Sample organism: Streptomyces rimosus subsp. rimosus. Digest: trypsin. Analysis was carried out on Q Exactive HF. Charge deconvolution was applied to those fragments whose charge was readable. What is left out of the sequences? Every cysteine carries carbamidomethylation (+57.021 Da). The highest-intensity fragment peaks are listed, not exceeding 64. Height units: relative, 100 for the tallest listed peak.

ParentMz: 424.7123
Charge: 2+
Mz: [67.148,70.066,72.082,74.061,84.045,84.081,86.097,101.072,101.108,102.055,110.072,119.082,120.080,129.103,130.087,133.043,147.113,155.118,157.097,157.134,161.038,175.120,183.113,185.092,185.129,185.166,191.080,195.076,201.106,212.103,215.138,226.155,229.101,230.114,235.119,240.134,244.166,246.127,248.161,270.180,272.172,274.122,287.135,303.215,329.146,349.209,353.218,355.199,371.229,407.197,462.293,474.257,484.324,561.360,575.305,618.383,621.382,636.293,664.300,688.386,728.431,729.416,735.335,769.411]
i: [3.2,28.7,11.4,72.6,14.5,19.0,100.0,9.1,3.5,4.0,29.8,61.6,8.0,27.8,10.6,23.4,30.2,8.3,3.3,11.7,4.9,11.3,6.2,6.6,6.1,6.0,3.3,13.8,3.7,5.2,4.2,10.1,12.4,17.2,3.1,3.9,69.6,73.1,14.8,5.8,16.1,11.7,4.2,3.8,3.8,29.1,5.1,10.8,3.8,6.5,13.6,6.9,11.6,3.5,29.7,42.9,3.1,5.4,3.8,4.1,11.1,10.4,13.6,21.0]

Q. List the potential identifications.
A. CLTTEPK
ID confidence: 99%

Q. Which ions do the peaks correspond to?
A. 70.066 (P immonium), 74.061 (T immonium), 84.045 (E-H2O immonium), 84.081 (K-NH3 immonium), 86.097 (L/I immonium), 101.108 (K immonium), 102.055 (E immonium), 129.103 (y1-H2O), 130.087 (y1-NH3), 133.043 (a1), 147.113 (y1), 226.155 (y2-H2O), 244.166 (y2), 246.127 (a2), 274.122 (b2), 355.199 (y3-H2O), 474.257 (y4), 575.305 (y5), 688.386 (y6)

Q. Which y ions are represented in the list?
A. y1, y2, y4, y5 and y6.